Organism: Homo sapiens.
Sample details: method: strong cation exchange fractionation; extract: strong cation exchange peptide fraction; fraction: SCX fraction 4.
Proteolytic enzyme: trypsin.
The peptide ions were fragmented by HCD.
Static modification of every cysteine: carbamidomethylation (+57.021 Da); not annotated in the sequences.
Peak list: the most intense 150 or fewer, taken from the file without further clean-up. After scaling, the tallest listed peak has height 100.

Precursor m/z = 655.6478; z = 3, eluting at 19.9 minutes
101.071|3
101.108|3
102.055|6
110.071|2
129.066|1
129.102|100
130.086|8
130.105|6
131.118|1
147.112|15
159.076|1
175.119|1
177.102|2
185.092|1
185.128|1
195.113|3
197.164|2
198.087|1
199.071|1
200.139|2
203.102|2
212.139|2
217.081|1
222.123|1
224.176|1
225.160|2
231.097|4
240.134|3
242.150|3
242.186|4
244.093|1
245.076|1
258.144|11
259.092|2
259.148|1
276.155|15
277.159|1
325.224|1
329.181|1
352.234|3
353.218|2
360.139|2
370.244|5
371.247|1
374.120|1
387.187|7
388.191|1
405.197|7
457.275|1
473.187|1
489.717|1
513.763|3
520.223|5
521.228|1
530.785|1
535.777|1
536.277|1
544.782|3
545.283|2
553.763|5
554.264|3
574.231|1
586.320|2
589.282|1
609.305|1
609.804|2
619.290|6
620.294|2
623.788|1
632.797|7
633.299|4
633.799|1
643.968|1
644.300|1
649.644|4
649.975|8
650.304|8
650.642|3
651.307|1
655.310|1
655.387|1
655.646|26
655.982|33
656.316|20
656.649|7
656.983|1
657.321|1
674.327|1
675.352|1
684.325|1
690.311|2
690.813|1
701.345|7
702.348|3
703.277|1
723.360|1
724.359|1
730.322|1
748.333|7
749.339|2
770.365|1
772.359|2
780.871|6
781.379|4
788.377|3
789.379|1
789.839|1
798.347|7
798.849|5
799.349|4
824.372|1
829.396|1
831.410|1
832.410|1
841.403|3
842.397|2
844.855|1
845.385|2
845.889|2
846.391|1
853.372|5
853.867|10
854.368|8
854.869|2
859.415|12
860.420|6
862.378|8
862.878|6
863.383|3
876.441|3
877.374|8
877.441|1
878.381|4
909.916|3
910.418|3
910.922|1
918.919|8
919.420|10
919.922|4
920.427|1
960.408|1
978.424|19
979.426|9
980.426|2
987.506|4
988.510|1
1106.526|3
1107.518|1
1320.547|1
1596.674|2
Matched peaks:
y1	147.112
y2	276.155
y3	405.197
y3^2	203.102
y4	520.223
y5	619.290
y6	748.333
y7	877.374
y8	978.424
y8^2	489.717
y9	1106.526
y9^2	553.763
y10^2	589.282
y11^2	632.797
y12^2	690.311
y14^2	798.347
y15^2	862.378
y16^2	918.919
b2	242.186
b3	370.244
b4	457.275
b5	586.320
b6	701.345
b7	788.377
b8	859.415
b9	987.506
b10^2	544.782
b11^2	609.305
b13^2	723.360
b14^2	780.871
b15^2	845.385
b16^2	909.916
y1-H2O	129.102
y1-NH3	130.086
y2-H2O	258.144
y3-H2O	387.187
y6-H2O	730.322
y8-H2O	960.408
y11-H2O^2	623.788
y14-NH3^2	789.839
y15-H2O^2	853.372
y15-NH3^2	853.867
b2-H2O	224.176
b2-NH3	225.160
b3-H2O	352.234
b3-NH3	353.218
b6-NH3	684.325
b7-H2O	770.365
b8-H2O	841.403
b10-H2O^2	535.777
b14-NH3^2	772.359
a1	101.108
p-H2O^3	649.644
p-NH3^3	649.975
p^3	655.646
int. SA	159.076
int. SE-H2O	199.071
int. AK	200.139
int. SE	217.081
int. TE	231.097
int. LQ	242.150
int. ED	245.076
int. EE	259.092
int. LQS	329.181
int. TEE	360.139
int. DEE	374.120
int. EEVD	473.187
Q immonium	101.071
E immonium	102.055
y1-H2O+i	130.105
y2-H2O+i	259.148
y2+i	277.159
b3+i	371.247
y3-H2O+i	388.191
y4+i	521.228
b10-H2O^2+i	536.277
b10^2+i	545.283
y9^2+i	554.264
y5+i	620.294
y11^2+i	633.299
y11^2+2i	633.799
p-NH3^3+i	650.304
p-NH3^3+2i	650.642
p^3+i	655.982
p^3+2i	656.316
p^3+3i	656.649
y12^2+i	690.813
b6+i	702.348
y6+i	749.339
b14^2+i	781.379
b7+i	789.379
y14^2+i	798.849
y14^2+2i	799.349
b15^2+i	845.889
b15^2+2i	846.391
y15-NH3^2+i	854.368
y15-NH3^2+2i	854.869
b8+i	860.420
y15^2+i	862.878
y15^2+2i	863.383
y7+i	878.381
b16^2+i	910.418
b16^2+2i	910.922
y16^2+i	919.420
y16^2+2i	919.922
y16^2+3i	920.427
y8+i	979.426
y8+2i	980.426
b9+i	988.510
Best candidate: KLQSEDSAKTEEVDEEK
P(correct): 99%
Formula: C80H133N21O36; Mass error: -0.3 ppm; Neutral mass: 1963.922 Da